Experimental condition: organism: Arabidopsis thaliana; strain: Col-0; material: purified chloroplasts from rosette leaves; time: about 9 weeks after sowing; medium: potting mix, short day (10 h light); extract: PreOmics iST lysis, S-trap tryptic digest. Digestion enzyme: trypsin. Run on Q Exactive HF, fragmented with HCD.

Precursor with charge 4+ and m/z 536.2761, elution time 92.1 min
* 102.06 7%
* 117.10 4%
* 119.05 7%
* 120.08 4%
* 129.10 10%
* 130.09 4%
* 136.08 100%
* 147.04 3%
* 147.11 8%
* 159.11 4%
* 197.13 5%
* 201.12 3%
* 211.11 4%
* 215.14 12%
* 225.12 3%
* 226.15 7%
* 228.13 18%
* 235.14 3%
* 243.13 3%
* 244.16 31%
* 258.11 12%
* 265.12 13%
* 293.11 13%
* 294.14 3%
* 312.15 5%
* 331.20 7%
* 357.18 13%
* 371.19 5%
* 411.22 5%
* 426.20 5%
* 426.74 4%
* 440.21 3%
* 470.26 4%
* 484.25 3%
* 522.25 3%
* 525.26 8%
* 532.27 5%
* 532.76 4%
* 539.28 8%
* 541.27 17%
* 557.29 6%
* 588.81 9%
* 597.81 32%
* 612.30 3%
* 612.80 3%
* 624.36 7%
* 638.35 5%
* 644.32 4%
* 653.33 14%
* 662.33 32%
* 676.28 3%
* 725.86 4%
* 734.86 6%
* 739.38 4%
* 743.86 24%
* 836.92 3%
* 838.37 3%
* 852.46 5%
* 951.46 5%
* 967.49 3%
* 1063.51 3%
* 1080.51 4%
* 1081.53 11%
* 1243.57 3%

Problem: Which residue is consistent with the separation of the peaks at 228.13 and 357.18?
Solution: The match is glutamate (E): gap 129.05, residue mass 129.04.

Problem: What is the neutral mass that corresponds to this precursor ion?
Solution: With 1.00728 as the proton mass, (m/z − 1.00728) × 4 = 2141.075 Da.

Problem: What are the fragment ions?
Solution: 147.11 (y1 +K) | 244.16 (y2 +P) | 331.20 (y3 +S) | 624.36 (y5 +RH) | 739.38 (y6 +D) | 852.46 (y7 +L) | 426.74 (y7++) | 967.49 (y8 +D) | 484.25 (y8++) | 1081.53 (y9 +N) | 541.27 (y9++) | 597.81 (y10++ +I) | 662.33 (y11++ +E) | 743.86 (y12++ +Y) | 836.92 (y14++ +SV) | 228.13 (b2 +VQ) | 357.18 (b3 +E) | 470.26 (b4 +L) | 557.29 (b5 +S) | 129.10 (y1-H2O) | 130.09 (y1-NH3) | 226.15 (y2-H2O) | 532.27 (y9-H2O++) | 532.76 (y9-NH3++) | 588.81 (y10-H2O++) | 653.33 (y11-H2O++) | 734.86 (y12-H2O++) | 211.11 (b2-NH3) | 539.28 (b5-H2O) | 638.35 (b6-H2O) | 201.12 (int. LS) | 215.14 (int. EL-CO) | 225.12 (int. EL-H2O) | 243.13 (int. EL) | 258.11 (int. QE) | 265.12 (int. YE-CO) | 293.11 (int. YE) | 371.19 (int. QEL) | 102.06 (immonium E) | 136.08 (immonium Y)

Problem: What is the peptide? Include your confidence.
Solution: VQELSVYEINDLDRHSPK - 0.99

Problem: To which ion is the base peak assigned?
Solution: The peak at m/z 136.08 comes from immonium Y, that is, the immonium ion of tyrosine.

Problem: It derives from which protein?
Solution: Allene oxide cyclase 1, chloroplastic (AOC1, Q9LS03, Arabidopsis thaliana), residues 82 to 99 (shared; other genes: 1).

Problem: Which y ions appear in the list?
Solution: y1, y2, y3, y5, y6, y7, y8, y9, y10, y11, y12 and y14.